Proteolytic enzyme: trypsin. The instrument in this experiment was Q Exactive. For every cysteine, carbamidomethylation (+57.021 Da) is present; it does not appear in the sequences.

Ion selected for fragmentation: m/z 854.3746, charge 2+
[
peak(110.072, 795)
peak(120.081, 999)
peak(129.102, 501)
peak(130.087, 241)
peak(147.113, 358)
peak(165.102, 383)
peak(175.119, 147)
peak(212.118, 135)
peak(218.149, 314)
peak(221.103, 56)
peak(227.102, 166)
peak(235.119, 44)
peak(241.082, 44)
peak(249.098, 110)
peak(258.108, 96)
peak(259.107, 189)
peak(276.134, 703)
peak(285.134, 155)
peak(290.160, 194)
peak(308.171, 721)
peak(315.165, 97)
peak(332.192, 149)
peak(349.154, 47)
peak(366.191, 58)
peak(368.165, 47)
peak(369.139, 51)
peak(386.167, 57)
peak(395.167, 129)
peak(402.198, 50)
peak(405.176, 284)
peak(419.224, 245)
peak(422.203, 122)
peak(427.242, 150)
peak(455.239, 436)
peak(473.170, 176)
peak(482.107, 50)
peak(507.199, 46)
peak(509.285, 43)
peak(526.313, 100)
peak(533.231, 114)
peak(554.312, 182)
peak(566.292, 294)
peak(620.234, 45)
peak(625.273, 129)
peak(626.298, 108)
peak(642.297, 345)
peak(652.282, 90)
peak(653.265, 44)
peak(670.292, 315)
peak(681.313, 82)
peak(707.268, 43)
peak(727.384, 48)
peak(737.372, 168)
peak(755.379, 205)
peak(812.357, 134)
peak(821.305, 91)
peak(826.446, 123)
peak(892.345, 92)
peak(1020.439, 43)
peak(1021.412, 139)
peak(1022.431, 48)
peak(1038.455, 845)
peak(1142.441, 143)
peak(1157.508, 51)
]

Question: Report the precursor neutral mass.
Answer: Take the m/z, subtract 1.00728, multiply what remains by 2, and you get 1706.735 Da.

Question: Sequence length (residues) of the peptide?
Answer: It has 14 residues.

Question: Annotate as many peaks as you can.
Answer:
147.11 → y1
218.15 → y2
332.19 → y3
419.22 → y4
566.29 → y5
681.31 → y6
812.36 → y7
1038.46 → y9
652.28 → y11 2+
276.13 → b2
405.18 → b3
533.23 → b4
670.29 → b5
1142.44 → b9
129.10 → y1-H2O
130.09 → y1-NH3
315.17 → y3-NH3
402.20 → y4-NH3
1020.44 → y9-H2O
1157.51 → y10-H2O
259.11 → b2-NH3
653.27 → b5-NH3
642.30 → a5
227.10 → internal PE
235.12 → internal HP
258.11 → internal QE
386.17 → internal QEQ
395.17 → internal EQH
473.17 → internal PEMD
620.23 → internal PEMDF
707.27 → internal PEMDFS
110.07 → imm(H)
120.08 → imm(F)

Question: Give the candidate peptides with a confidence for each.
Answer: FQEQHPEMDFSNAK
How sure: 0.99